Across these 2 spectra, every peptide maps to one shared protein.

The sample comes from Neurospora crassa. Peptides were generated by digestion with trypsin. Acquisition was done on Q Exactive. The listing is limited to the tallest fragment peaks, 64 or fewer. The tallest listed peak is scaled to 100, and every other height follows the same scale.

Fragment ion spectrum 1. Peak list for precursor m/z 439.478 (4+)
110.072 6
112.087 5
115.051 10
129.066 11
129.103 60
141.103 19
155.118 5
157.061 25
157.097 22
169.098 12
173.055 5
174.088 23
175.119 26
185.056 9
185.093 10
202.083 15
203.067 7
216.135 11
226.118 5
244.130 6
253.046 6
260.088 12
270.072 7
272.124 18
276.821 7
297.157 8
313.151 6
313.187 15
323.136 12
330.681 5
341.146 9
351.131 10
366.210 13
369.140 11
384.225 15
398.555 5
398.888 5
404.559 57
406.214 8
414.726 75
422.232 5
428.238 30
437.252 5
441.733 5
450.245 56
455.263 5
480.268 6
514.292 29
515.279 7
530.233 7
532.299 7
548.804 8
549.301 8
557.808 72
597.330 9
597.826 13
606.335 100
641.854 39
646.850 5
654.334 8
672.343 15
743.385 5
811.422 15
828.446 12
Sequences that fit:
1. NSDGVAPSKAPAQGSGRR (prob. 99%)
Annotated peaks: [(112.087, "immonium R-NH3"), (129.103, "GV-CO internal"), (141.103, "AP-CO internal"), (157.097, "GV internal"), (169.098, "AP internal"), (173.055, "DG internal"), (174.088, "a2+"), (175.119, "y1+"), (185.056, "b2-NH3+"), (185.093, "PS internal"), (202.083, "b2+"), (203.067, "SD internal"), (216.135, "SK internal"), (260.088, "SDG internal"), (272.124, "DGV internal"), (276.821, "y8+++"), (297.157, "PAQ internal"), (313.187, "PSK internal"), (330.681, "y6++"), (384.225, "APSK internal"), (404.559, "y12+++"), (406.214, "y8-NH3++"), (414.726, "y8++"), (428.238, "y13+++"), (441.733, "y9-NH3++"), (450.245, "y9++"), (480.268, "y15+++"), (514.292, "y10++"), (532.299, "y5+"), (548.804, "y11-H2O++"), (549.301, "y11-H2O++ isotope"), (557.808, "y11++"), (597.330, "y12-H2O++"), (597.826, "y12-NH3++"), (606.335, "y12++"), (641.854, "y13++"), (811.422, "y8-NH3+"), (828.446, "y8+")]

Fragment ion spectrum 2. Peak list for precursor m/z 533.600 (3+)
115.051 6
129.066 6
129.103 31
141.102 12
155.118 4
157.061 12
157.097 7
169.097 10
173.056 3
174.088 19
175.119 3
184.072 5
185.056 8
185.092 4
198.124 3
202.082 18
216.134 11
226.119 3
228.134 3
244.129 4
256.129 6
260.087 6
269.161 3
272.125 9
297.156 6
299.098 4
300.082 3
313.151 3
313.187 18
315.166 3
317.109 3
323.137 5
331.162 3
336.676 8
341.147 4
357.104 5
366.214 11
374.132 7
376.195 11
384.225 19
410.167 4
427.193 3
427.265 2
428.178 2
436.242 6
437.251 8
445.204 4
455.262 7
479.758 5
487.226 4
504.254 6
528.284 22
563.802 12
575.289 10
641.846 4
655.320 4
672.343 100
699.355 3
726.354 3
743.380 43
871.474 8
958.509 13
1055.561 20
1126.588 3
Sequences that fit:
1. NSDGVAPSKAPAQGSGR (prob. 99%)
Annotated peaks: [(129.103, "GV-CO internal"), (141.102, "AP-CO internal"), (157.097, "GV internal"), (169.097, "AP internal"), (173.056, "DG internal"), (174.088, "a2+"), (175.119, "y1+"), (184.072, "b2-H2O+"), (185.056, "b2-NH3+"), (185.092, "PS internal"), (198.124, "SK-H2O internal"), (202.082, "b2+"), (216.134, "SK internal"), (228.134, "GVA internal"), (256.129, "APS internal"), (260.087, "SDG internal"), (272.125, "DGV internal"), (297.156, "PAQ internal"), (299.098, "b3-H2O+"), (300.082, "b3-NH3+"), (313.187, "PSK internal"), (317.109, "b3+"), (336.676, "y7++"), (357.104, "b4-NH3+"), (374.132, "b4+"), (376.195, "y4+"), (384.225, "APSK internal"), (436.242, "y9++"), (479.758, "y10++"), (487.226, "y5-NH3+"), (504.254, "y5+"), (528.284, "y11++"), (563.802, "y12++"), (575.289, "y6+"), (641.846, "y14++"), (655.320, "y7-NH3+"), (672.343, "y7+"), (699.355, "y15++"), (726.354, "y8-NH3+"), (743.380, "y8+"), (871.474, "y9+"), (958.509, "y10+"), (1055.561, "y11+"), (1126.588, "y12+")]

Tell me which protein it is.
Hyaluronan/mRNA-binding protein domain-containing protein (NCU00225, Q7RZY6).

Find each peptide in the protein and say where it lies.
NSDGVAPSKAPAQGSGR (40-56), NSDGVAPSKAPAQGSGRR (40-57).

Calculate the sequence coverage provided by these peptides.
18/318 residues (6%).